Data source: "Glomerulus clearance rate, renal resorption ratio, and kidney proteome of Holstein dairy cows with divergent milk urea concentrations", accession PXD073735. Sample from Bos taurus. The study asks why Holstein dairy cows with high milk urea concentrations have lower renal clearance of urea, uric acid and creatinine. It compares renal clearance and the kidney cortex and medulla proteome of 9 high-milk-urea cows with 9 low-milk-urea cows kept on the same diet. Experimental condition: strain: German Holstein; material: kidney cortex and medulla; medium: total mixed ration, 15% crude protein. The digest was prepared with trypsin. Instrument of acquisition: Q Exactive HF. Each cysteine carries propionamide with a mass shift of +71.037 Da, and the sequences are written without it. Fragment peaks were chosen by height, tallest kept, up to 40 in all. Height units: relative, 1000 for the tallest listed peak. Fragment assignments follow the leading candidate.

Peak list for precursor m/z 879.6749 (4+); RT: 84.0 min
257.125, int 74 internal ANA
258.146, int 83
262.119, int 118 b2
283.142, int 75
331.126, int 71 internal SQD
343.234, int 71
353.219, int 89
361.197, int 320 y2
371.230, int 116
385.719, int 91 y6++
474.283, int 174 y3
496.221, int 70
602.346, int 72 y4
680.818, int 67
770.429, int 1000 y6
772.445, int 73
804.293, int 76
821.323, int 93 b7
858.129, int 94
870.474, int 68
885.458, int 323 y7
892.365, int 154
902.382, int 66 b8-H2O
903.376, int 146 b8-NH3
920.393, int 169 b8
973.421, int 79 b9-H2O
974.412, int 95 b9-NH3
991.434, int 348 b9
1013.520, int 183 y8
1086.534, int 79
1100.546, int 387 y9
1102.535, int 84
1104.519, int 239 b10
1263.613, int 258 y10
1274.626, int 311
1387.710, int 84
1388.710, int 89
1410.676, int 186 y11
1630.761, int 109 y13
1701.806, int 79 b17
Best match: FNTEEEAVAIANAANVGLAGYFYSQDPAQIWR
Reliability: 99%
PTMs: none
Calculated mass: 3514.6793 Da
Error: -2.5 ppm
Bond coverage: 16 of 31
Source protein: Succinate-semialdehyde dehydrogenase (ALDH5A1, A0AAA9TXM1)
Species: Bos taurus
Observed mass: 3514.670 Da